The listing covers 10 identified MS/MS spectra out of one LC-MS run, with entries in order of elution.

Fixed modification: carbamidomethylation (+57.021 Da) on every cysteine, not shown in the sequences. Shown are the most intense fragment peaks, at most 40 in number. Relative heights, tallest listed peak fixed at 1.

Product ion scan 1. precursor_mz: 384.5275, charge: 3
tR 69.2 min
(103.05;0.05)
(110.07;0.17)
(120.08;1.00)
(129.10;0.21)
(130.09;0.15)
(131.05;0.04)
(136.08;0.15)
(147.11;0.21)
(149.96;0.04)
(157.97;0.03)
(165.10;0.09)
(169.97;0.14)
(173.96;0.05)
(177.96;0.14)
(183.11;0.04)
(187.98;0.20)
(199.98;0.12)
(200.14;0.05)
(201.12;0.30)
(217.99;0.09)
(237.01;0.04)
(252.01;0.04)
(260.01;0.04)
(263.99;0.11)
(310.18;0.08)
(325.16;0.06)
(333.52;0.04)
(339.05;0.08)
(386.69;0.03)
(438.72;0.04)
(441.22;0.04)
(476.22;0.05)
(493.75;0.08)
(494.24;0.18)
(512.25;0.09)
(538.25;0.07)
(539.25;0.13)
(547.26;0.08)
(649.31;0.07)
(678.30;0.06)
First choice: FQNLHAMYK, 99%
Modified residues: none | Calculated mass: 1150.5593 Da | Protein: Glycogen [starch] synthase, liver (GYS2, P54840) | Organism: Homo sapiens | Order not fixed by the main ion series: F1-Q2, N3-L4
Fragment ions:
ion	m/z
immonium H	110.07
immonium F	120.08
y1-H2O+	129.10
y1-NH3+	130.09
immonium Y	136.08
y1+	147.11
y2+	310.18
y5++	325.16
y7++	438.72
y3+	441.22
y8-NH3++	494.24
y4+	512.25
y5+	649.31

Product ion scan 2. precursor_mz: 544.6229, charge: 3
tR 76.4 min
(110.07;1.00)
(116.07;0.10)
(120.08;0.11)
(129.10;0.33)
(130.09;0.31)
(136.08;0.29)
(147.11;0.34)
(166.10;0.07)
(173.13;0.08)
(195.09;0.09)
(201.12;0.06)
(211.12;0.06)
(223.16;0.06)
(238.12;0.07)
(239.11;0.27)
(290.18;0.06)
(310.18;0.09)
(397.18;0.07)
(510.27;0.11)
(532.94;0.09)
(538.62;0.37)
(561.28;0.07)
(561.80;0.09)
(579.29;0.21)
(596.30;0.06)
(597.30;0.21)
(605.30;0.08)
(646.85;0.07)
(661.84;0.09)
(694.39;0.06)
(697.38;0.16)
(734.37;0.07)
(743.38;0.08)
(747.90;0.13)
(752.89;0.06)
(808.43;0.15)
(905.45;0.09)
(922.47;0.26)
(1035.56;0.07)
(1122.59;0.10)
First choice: HTTGLSLNNDRLYK, 99%
Modified residues: none | Calculated mass: 1630.8427 Da | Protein: Microsomal triglyceride transfer protein large subunit (MTTP, P55157) | Organism: Homo sapiens | Order not fixed by the main ion series: none
Fragment ions:
ion	m/z
immonium H	110.07
y1-H2O+	129.10
y1-NH3+	130.09
immonium Y	136.08
y1+	147.11
LS-CO internal	173.13
LS internal	201.12
a2+	211.12
b2+	239.11
y4++	290.18
y2+	310.18
b4+	397.18
b5+	510.27
precursor-H2O+++	538.62
y9++	561.80
b6-H2O+	579.29
b11-H2O++	596.30
b6+	597.30
b11++	605.30
y11++	646.85
b12++	661.84
y5+	694.39
y12++	697.38
b13-H2O++	734.37
b13++	743.38
y13++	747.90
y6+	808.43
y7-NH3+	905.45
y7+	922.47
y8+	1035.56
y9+	1122.59

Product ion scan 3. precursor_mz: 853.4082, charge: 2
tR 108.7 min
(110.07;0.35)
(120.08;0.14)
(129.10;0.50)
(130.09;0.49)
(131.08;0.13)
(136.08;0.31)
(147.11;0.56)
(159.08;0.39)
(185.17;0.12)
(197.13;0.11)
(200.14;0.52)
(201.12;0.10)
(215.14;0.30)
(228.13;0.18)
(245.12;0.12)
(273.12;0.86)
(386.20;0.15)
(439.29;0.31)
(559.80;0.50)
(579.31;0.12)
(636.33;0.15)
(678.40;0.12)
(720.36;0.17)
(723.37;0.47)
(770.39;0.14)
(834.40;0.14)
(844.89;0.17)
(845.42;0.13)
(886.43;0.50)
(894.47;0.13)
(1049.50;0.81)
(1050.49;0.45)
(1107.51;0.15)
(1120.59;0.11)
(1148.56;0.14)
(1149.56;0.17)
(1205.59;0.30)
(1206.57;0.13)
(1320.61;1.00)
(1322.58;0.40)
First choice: SANLN[Deamidated]GVYYSGPYTAK, 99%
Modified residues: deamidation on N5 | Calculated mass: 1704.7995 Da | Protein: Fibrinogen-like protein 1 (FGL1, Q08830) | Organism: Homo sapiens | Order not fixed by the main ion series: S1-A2, P12-A15
Fragment ions:
ion	m/z
y1-H2O+	129.10
y1-NH3+	130.09
a2+	131.08
immonium Y	136.08
y1+	147.11
b2+	159.08
y2-H2O+	200.14
y2-NH3+	201.12
NL internal	228.13
a3+	245.12
b3+	273.12
b4+	386.20
y5+	579.31
y6+	636.33
y7+	723.37
precursor-NH3++	844.89
y8+	886.43
y9+	1049.50
y10+	1148.56
y10+ M+1	1149.56
y11+	1205.59
y12+	1320.61

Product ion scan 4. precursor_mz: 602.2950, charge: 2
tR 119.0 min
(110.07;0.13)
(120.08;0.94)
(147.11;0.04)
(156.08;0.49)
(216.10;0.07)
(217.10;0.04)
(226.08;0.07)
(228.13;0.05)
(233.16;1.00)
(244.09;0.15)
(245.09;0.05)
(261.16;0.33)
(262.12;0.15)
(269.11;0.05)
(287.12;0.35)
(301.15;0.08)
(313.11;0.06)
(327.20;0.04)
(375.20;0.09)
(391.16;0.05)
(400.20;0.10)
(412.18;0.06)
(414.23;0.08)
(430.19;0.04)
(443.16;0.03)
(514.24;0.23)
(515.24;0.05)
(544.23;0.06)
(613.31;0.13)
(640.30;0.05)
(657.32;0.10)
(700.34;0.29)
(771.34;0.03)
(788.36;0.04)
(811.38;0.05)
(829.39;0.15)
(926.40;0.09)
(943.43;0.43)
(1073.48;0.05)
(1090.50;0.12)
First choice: IFNESVNIMH, 99%
Modified residues: none | Calculated mass: 1202.5754 Da | Order not fixed by the main ion series: none
Fragment ions:
ion	m/z
immonium H	110.07
immonium F	120.08
y1+	156.08
NE-CO internal	216.10
NE-H2O internal	226.08
NI internal	228.13
a2+	233.16
NE internal	244.09
b2+	261.16
FN internal	262.12
y2-H2O+	269.11
y2+	287.12
SVN internal	301.15
VNI internal	327.20
b3+	375.20
FNE internal	391.16
y3+	400.20
SVNI internal	414.23
NESV internal	430.19
y4+	514.24
y5+	613.31
y6+	700.34
y7-H2O+	811.38
y7+	829.39
y8-NH3+	926.40
y8+	943.43
y9-NH3+	1073.48
y9+	1090.50

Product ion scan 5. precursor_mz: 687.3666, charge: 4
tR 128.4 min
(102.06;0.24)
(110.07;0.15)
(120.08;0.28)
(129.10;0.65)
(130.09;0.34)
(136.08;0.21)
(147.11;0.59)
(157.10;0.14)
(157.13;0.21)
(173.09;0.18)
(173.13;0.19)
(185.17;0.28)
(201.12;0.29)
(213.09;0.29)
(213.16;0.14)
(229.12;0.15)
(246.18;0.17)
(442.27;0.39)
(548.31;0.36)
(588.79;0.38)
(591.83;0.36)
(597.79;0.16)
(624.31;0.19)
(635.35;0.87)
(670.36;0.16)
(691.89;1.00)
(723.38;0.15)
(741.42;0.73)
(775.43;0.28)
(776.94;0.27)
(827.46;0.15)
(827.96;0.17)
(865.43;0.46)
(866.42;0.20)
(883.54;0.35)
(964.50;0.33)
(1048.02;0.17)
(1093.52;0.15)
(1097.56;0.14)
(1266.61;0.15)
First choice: ALM[Oxidation]EHPAVVETAVISSPDPVRGEVVK, 99%
Modified residues: oxidation on M3 | Calculated mass: 2745.4371 Da | Protein: Acyl-coenzyme A synthetase ACSM2A, mitochondrial (ACSM2A, Q08AH3) | Organism: Homo sapiens | Order not fixed by the main ion series: A1-V8, P17-D18, P19-E23
Fragment ions:
ion	m/z
immonium E	102.06
immonium H	110.07
y1-H2O+	129.10
y1-NH3+	130.09
y1+	147.11
a2+	157.13
TA internal	173.09
y3++	173.13
VI-CO internal	185.17
IS internal	201.12
PD internal	213.09
VI internal	213.16
VE internal	229.12
y2+	246.18
y8++	442.27
y10++	548.31
b11-H2O++	588.79
y11++	591.83
b11++	597.79
b12-H2O++	624.31
y12++	635.35
y13++	691.89
y14++	741.42
y15++	776.94
y16++	827.46
y16++ M+1	827.96
b8+	865.43
y8+	883.54
b9+	964.50

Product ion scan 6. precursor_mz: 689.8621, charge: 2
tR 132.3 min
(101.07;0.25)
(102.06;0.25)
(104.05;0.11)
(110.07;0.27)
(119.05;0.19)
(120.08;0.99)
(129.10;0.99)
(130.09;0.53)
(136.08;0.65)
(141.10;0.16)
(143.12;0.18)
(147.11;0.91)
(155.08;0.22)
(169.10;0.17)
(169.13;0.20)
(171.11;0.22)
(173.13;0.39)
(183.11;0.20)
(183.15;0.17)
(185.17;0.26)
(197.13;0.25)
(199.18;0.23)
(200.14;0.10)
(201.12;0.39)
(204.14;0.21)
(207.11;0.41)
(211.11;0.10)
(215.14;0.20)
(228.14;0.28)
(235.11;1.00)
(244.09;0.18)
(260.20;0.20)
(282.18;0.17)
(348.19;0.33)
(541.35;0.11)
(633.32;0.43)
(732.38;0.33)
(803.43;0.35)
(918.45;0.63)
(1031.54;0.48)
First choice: YALLDAVTQQEK, 99%
Modified residues: none | Calculated mass: 1377.7140 Da | Protein: NHL repeat-containing protein 2 (NHLRC2, Q8NBF2) | Organism: Homo sapiens | Order not fixed by the main ion series: Y1-A2, A6-V7, T8-E11
Fragment ions:
ion	m/z
immonium Q	101.07
immonium E	102.06
y1-H2O+	129.10
y1-NH3+	130.09
immonium Y	136.08
AV-CO internal	143.12
y1+	147.11
AV internal	171.11
VT-CO internal	173.13
VT-H2O internal	183.11
VT internal	201.12
a2+	207.11
b2+	235.11
b3+	348.19
y5+	633.32
y7+	803.43
y8+	918.45
y9+	1031.54

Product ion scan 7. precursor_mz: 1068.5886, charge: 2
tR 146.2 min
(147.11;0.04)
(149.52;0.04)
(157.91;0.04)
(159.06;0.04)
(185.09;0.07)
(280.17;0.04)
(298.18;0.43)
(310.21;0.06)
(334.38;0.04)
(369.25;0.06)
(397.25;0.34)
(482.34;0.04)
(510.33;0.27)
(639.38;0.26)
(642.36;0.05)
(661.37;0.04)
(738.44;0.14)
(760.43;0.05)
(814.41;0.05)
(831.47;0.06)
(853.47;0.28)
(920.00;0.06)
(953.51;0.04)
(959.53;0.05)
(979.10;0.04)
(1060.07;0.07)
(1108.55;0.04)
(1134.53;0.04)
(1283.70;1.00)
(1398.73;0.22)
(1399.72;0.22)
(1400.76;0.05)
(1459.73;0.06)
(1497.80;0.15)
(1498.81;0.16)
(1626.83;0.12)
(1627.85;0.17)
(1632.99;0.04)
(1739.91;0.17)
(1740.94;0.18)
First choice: SPLVLEVDPNIQAVRTQEK, 99%
Modified residues: none | Calculated mass: 2135.1586 Da | Protein: Keratin, type II cytoskeletal 8 (KRT8, P05787) | Organism: Homo sapiens | Order not fixed by the main ion series: S1-P2, P9-I11, R15-E18
Fragment ions:
ion	m/z
y1+	147.11
b2+	185.09
b3-H2O+	280.17
b3+	298.18
PLV internal	310.21
a4+	369.25
b4+	397.25
b5+	510.33
b6+	639.38
y11++	642.36
y5+	661.37
b7+	738.44
y6+	760.43
y7+	831.47
b8+	853.47
y16++	920.00
y8+	959.53
precursor-NH3++	1060.07
y11+	1283.70
y12+	1398.73
y12+ M+1	1399.72
y13+	1497.80
y13+ M+1	1498.81
y14+	1626.83
y15+	1739.91

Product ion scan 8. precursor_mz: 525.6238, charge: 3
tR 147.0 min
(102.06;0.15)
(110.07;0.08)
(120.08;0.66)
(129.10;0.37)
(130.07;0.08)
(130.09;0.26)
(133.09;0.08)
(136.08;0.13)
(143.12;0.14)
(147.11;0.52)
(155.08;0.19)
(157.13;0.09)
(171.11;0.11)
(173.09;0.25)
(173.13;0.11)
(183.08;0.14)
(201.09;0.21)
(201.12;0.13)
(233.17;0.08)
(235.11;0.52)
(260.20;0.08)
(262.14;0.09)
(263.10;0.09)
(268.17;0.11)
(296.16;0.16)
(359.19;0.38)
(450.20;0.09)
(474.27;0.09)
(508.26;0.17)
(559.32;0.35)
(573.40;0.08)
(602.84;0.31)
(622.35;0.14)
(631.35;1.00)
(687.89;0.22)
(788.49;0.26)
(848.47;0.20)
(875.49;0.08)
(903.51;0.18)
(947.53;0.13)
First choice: EALGSGLVSRVFPDK, 99%
Modified residues: none | Calculated mass: 1573.8464 Da | Protein: Delta(3,5)-Delta(2,4)-dienoyl-CoA isomerase, mitochondrial (ECH1, Q13011) | Organism: Homo sapiens | Order not fixed by the main ion series: E1-A2, G6-L7, S9-F12
Fragment ions:
ion	m/z
a1+	102.06
immonium F	120.08
y1-H2O+	129.10
y1-NH3+	130.09
LG-CO internal	143.12
y1+	147.11
LG internal	171.11
a2+	173.09
b2-H2O+	183.08
b2+	201.09
y2+	262.14
b3-H2O+	296.16
y3+	359.19
y8++	474.27
y10++	559.32
y11++	602.84
y12-H2O++	622.35
y12++	631.35
y13++	687.89
y7+	848.47
y8+	947.53

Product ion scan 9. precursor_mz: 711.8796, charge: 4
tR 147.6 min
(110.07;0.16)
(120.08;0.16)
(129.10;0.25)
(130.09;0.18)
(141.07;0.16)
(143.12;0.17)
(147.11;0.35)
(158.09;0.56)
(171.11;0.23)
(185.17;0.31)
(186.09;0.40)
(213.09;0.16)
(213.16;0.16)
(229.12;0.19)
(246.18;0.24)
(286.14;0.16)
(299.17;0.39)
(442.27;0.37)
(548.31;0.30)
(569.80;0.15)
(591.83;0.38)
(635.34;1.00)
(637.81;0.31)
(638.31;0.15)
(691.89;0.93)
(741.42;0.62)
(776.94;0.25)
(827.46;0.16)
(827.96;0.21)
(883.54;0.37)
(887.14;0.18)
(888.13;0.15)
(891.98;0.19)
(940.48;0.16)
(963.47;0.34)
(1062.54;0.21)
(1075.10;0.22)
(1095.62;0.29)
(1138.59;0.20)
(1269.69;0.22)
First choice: NALMEHPAVVETAVISSPDPVRGEVVK, 99%
Modified residues: none | Calculated mass: 2843.4851 Da | Protein: Acyl-coenzyme A synthetase ACSM2A, mitochondrial (ACSM2A, Q08AH3) | Organism: Homo sapiens | Order not fixed by the main ion series: N1-A2, M4-H6, P7-V9, P18-D19, P20-V25
Fragment ions:
ion	m/z
immonium H	110.07
y1-H2O+	129.10
y1-NH3+	130.09
AV-CO internal	143.12
y1+	147.11
a2+	158.09
AV internal	171.11
VI-CO internal	185.17
b2+	186.09
PD internal	213.09
VI internal	213.16
VE internal	229.12
y2+	246.18
GEV internal	286.14
b3+	299.17
y8++	442.27
y10++	548.31
y11++	591.83
y12++	635.34
b12-H2O++	637.81
b12-NH3++	638.31
y13++	691.89
y14++	741.42
y15++	776.94
y16++	827.46
y16++ M+1	827.96
y8+	883.54
y25+++	887.14
y17++	891.98
b9+	963.47
b10+	1062.54
y21++	1075.10
y10+	1095.62
y12+	1269.69

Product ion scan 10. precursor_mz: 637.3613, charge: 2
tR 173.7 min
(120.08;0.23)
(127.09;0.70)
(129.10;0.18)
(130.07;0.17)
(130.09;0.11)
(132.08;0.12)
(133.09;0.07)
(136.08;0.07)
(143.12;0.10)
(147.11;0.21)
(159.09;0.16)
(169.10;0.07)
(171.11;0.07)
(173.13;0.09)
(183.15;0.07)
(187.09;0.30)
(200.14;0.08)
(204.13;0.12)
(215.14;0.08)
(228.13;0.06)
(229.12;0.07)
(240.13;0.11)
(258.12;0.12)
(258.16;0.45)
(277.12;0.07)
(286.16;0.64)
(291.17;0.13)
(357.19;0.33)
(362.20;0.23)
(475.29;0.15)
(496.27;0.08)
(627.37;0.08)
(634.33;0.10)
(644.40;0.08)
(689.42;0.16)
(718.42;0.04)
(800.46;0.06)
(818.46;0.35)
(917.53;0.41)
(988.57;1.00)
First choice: VWAVETLIASGK, 99%
Modified residues: none | Calculated mass: 1272.7078 Da | Protein: Betaine--homocysteine S-methyltransferase 1 (BHMT, Q93088) | Organism: Homo sapiens | Order not fixed by the main ion series: V1-W2, T6-L7
Fragment ions:
ion	m/z
y1-H2O+	129.10
y1-NH3+	130.09
AV-CO internal	143.12
y1+	147.11
immonium W	159.09
AV internal	171.11
y2+	204.13
TL internal	215.14
VE internal	229.12
a2+	258.16
b2+	286.16
y3+	291.17
b3+	357.19
y4+	362.20
y5+	475.29
y7+	689.42
y8-H2O+	800.46
y8+	818.46
y9+	917.53
y10+	988.57

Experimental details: This one is from Homo sapiens. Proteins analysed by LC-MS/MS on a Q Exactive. Experimental condition: method: Q Exactive, LC-MS/MS. Dissociation method: HCD.